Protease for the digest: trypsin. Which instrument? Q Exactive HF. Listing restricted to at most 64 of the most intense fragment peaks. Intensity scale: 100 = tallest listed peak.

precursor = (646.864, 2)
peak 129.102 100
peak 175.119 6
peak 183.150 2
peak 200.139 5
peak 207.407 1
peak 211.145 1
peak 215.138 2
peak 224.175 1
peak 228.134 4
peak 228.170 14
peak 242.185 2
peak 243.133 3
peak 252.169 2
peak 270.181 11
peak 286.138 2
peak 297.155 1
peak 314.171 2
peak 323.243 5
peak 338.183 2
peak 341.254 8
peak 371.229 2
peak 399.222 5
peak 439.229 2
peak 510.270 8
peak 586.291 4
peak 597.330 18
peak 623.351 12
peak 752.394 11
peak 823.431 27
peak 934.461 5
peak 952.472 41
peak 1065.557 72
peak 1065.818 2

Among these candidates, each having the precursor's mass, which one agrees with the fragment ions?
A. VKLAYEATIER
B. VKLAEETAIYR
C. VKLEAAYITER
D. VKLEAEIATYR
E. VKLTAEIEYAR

D, peptide VKLEAEIATYR. Matched b and y ions by option: 6 for A, 9 for B, 8 for C, 12 for D and 6 for E.

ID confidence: near certain
Assignments: y(9)+ 1065.557, y(8)+ 952.472, y(7)+ 823.431, y(10)++ 597.330, b(2)+ 228.170, y(5)+ 623.351, y(6)+ 752.394, b(3)+ 341.254, y(4)+ 510.270, y(1)+ 175.119, b(3)-H2O+ 323.243, y(8)-H2O+ 934.461, int(LE) 243.133, int(LE-CO) 215.138, int(KL) 242.185, y(3)+ 439.229, int(LEA) 314.171, int(KLE) 371.229, y(2)+ 338.183, b(2)-NH3+ 211.145